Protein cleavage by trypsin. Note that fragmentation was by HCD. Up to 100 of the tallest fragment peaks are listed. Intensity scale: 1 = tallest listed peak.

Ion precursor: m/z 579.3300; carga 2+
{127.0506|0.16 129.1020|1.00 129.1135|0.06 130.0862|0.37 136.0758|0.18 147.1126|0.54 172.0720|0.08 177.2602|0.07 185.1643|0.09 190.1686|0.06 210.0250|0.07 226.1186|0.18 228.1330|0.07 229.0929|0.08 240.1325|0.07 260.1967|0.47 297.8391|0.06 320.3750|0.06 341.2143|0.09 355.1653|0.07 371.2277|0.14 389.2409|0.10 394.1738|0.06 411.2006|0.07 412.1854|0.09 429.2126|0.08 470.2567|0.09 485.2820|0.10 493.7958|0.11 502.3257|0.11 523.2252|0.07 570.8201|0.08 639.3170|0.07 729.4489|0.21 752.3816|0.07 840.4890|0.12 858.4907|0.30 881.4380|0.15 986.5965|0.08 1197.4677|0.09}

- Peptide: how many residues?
  Residue count: 10.

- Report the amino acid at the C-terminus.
  K, that is, lysine.

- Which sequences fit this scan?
  GNKENILEIK, 99%

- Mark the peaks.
  147.1126 y1+; 260.1967 y2+; 389.2409 y3+; 502.3257 y4+; 729.4489 y6+; 858.4907 y7+; 986.5965 y8+; 493.7958 y8++; 172.0720 b2+; 429.2126 b4+; 129.1020 y1-H2O+; 130.0862 y1-NH3+; 371.2277 y3-H2O+; 840.4890 y7-H2O+; 485.2820 y8-NH3++; 411.2006 b4-H2O+; 412.1854 b4-NH3+; 639.3170 b6-NH3+; 752.3816 b7-NH3+; 881.4380 b8-NH3+; 570.8201 parent-NH3++; 228.1330 int(NI)